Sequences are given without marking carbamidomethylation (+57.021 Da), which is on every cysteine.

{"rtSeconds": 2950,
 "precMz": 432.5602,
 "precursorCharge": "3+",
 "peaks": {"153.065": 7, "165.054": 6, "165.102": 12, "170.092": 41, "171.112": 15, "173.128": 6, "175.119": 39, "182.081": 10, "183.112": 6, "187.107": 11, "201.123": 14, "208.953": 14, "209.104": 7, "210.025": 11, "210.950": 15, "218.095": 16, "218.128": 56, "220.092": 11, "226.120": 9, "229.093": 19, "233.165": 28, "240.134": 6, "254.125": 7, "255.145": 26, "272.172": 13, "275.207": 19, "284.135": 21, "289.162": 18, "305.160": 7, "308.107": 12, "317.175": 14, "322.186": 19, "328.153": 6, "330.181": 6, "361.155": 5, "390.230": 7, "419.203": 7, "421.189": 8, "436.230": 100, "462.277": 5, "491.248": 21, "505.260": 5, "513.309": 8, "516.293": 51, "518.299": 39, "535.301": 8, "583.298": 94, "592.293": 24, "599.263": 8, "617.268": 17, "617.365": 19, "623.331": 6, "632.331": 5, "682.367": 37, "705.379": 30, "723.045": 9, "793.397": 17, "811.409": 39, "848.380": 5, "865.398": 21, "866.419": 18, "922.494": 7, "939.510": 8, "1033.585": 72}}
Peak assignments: 275.207 -> y2 +KK, 390.230 -> y3 +D, 505.260 -> y4 +D, 592.293 -> y5 +S, 705.379 -> y6 +L, 865.398 -> y7 +C, 171.112 -> b2 +AV, 187.107 -> y3-NH3²⁺, 848.380 -> y7-NH3
Candidate: AVLFCLSDDKK (80%); else AVIFCLSDDKK (10%)
The sequence fits with Ile and with Leu.

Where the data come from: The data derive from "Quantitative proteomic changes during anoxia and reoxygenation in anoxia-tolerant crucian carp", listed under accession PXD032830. Tissue lysis, acetone precipitation, reduction and alkylation, trypsin digestion, ZipTip C18 cleanup; nano-LC on a 50 cm PepMap C18 column with a Q Exactive, data-dependent top-10 HCD, label-free quantification. Experimental condition: organism: Carassius carassius. Digest: trypsin. The spectra were recorded on Q Exactive.